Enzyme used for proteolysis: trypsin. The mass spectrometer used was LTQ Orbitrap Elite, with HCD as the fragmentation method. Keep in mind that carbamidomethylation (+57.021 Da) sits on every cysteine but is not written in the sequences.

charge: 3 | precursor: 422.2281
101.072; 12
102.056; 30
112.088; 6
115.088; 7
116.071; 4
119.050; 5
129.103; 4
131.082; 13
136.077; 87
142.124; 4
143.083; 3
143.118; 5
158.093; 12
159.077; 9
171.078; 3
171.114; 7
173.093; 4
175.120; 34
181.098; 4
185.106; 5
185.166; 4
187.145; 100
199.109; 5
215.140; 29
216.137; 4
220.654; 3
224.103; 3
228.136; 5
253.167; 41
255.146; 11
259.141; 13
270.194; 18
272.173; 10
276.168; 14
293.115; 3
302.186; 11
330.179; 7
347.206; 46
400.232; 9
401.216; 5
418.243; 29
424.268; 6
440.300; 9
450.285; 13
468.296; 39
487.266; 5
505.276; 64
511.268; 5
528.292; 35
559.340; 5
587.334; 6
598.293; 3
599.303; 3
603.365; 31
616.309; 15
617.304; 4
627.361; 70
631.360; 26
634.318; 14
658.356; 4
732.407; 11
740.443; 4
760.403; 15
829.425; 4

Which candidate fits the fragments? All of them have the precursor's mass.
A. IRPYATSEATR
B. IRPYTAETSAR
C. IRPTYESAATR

C

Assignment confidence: high, 99%
What each peak is: {"immonium E": 102.056, "immonium R-NH3": 112.088, "int AA-CO": 115.088, "int SA-CO": 131.082, "immonium Y": 136.077, "int AA": 143.083, "y1-NH3": 158.093, "int SA": 159.077, "int PT-CO": 171.114, "int AT": 173.093, "y1": 175.120, "int PT-H2O": 181.098, "int PT": 199.109, "b2-NH3": 253.167, "y2-NH3": 259.141, "b2": 270.194, "y2": 276.168, "int YE": 293.115, "y3-NH3": 330.179, "y3": 347.206, "y4-H2O": 400.232, "y4-NH3": 401.216, "y4": 418.243, "a4": 440.300, "b4-H2O": 450.285, "b4": 468.296, "y5-H2O": 487.266, "y5": 505.276, "a5": 603.365, "y6-H2O": 616.309, "b5": 631.360, "y6": 634.318, "a6": 732.407, "b6": 760.403, "b7-H2O": 829.425}